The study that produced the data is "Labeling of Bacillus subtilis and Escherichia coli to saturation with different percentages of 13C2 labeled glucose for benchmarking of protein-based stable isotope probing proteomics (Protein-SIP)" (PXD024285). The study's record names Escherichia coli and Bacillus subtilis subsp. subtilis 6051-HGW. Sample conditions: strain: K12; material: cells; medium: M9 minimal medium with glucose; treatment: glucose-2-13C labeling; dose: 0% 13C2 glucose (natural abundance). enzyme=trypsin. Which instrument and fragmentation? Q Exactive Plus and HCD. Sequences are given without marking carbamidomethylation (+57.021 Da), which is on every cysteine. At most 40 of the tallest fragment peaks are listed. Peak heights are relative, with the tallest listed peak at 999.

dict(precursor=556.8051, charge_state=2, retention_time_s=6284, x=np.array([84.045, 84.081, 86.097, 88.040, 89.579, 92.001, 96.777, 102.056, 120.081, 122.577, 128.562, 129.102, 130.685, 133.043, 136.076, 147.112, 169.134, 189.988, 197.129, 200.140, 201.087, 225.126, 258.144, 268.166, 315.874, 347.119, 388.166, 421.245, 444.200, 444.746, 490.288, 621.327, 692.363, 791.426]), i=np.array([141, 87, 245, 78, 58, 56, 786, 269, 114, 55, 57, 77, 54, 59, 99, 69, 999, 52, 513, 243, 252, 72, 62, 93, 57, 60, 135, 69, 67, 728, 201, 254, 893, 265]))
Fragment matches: 147.112: y1 +K, 490.288: y4 +TLE, 621.327: y5 +M, 692.363: y6 +A, 791.426: y7 +V, 444.746: y8(2+) +P, 225.126: b2 +[Gln->pyro-Glu]-QI, 421.245: b4 +PV, 129.102: y1-18, 258.144: y2-18, 84.045: a1, 197.129: a2, 268.166: int PVA, 84.081: imm K-17, 86.097: imm L/I, 102.056: imm E
Match: [Gln->pyro-Glu]-QIPVAMTLEK
ID confidence: 99%
Calculated mass: 1111.5947 Da
Precursor error: +0.8 ppm
Share of listed intensity explained: 55%
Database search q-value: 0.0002
Protein's organism: Escherichia coli
Neutral mass: 1111.596 Da
Order not fixed by the main ion series: Q1-I2, T7-E9